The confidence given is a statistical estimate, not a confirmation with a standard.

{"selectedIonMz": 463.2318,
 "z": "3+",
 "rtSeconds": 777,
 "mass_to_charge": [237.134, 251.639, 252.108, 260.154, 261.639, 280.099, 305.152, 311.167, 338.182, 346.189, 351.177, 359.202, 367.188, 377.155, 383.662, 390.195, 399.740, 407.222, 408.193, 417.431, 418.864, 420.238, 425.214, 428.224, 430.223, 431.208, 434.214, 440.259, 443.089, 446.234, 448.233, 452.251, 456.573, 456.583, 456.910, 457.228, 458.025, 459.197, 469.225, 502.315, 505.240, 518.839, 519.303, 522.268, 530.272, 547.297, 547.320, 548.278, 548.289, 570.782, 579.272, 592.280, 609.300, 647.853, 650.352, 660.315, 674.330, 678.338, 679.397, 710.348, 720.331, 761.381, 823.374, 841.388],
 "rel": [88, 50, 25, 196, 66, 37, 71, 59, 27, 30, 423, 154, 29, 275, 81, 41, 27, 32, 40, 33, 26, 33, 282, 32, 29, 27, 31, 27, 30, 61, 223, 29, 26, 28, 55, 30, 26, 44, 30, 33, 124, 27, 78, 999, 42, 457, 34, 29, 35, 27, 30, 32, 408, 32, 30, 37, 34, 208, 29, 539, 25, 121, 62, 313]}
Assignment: VHNPVMTSPSRY
Posterior probability: 0.99
Mods: none
Elemental formula: C60H94N18O18S
Calculated monoisotopic mass: 1386.6714 Da
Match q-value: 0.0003
Observed mass: 1386.674 Da
Peak annotations:
338.182,y(2)
425.214,y(3)
522.268,y(4)
261.639,y(4)^2
609.300,y(5)
305.152,y(5)^2
710.348,y(6)
841.388,y(7)
237.134,b(2)
351.177,b(3)
448.233,b(4)
547.297,b(5)
678.338,b(6)
390.195,b(7)^2
408.193,y(3)-NH3
505.240,y(4)-NH3
592.280,y(5)-NH3
823.374,y(7)-H2O
430.223,b(4)-H2O
431.208,b(4)-NH3
530.272,b(5)-NH3
761.381,b(7)-H2O
420.238,a(4)
519.303,a(5)
457.228,precursor-H2O^3
252.108,internal HN
428.224,internal SPSR

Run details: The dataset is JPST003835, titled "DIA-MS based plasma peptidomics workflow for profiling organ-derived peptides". Organism: Mus musculus. The analysis was done without digesting the sample with a protease. The instrument was timsTOF HT.